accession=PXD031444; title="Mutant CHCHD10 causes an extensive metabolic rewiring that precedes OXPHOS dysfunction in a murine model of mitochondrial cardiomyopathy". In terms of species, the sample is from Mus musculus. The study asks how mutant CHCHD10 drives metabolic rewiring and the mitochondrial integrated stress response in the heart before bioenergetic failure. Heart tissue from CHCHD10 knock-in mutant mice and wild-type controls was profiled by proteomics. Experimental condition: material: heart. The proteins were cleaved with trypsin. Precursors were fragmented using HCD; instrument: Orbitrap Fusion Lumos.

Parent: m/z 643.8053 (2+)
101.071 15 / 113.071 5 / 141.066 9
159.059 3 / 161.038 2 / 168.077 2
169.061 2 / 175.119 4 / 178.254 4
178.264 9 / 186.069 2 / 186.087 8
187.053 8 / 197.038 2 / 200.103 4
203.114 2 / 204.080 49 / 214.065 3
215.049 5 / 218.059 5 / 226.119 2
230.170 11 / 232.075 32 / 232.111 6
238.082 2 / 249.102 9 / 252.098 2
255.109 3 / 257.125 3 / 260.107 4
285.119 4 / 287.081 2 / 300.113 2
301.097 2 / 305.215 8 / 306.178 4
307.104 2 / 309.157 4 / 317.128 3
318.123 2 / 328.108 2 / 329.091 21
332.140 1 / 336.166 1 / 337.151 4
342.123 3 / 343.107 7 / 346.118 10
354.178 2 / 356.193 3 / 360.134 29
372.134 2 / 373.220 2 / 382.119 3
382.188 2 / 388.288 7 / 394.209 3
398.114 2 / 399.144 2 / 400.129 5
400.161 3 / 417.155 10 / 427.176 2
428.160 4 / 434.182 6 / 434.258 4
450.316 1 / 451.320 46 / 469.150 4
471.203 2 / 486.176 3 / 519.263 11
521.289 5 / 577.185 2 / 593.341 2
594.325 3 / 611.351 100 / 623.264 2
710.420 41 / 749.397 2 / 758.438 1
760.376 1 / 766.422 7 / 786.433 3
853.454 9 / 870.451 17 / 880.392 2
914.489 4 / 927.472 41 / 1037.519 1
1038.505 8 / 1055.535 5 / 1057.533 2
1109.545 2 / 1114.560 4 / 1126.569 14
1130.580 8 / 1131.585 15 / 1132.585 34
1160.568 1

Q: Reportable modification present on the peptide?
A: The answer is yes: carbamidomethylation on C1, carbamidomethylation on C5, carbamidomethylation on C7 and a TMTpro tag on K8.

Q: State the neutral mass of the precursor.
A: The m/z less the proton mass (1.00728), all multiplied by 2, is 1285.596 Da.

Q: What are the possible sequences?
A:
1) C[Carbamidomethyl]AQGC[Carbamidomethyl]VC[Carbamidomethyl]K[TMTpro] (prob. 99%)

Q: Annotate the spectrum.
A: 451.320 y1, 611.351 y2, 710.420 y3, 870.451 y4, 927.472 y5, 1055.535 y6, 1126.569 y7, 232.075 b2, 360.134 b3, 417.155 b4, 577.185 b5, 593.341 y2-H2O, 594.325 y2-NH3, 1038.505 y6-NH3, 1109.545 y7-NH3, 214.065 b2-H2O, 342.123 b3-H2O, 343.107 b3-NH3, 399.144 b4-H2O, 400.129 b4-NH3, 204.080 a2, 332.140 a3, 186.087 internal-QG, 200.103 internal-AQ, 218.059 internal-GC[Carbamidomethyl], 232.111 internal-C[Carbamidomethyl]V-CO, 257.125 internal-AQG, 260.107 internal-C[Carbamidomethyl]V, 317.128 internal-GC[Carbamidomethyl]V, 346.118 internal-QGC[Carbamidomethyl], 101.071 immonium Q, 305.215 cleaved tag

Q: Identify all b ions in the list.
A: b2, b3, b4 and b5.

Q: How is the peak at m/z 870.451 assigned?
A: The ion at m/z 870.451 is y4, corresponding to the last 4 residues (CVCK), charge 1+.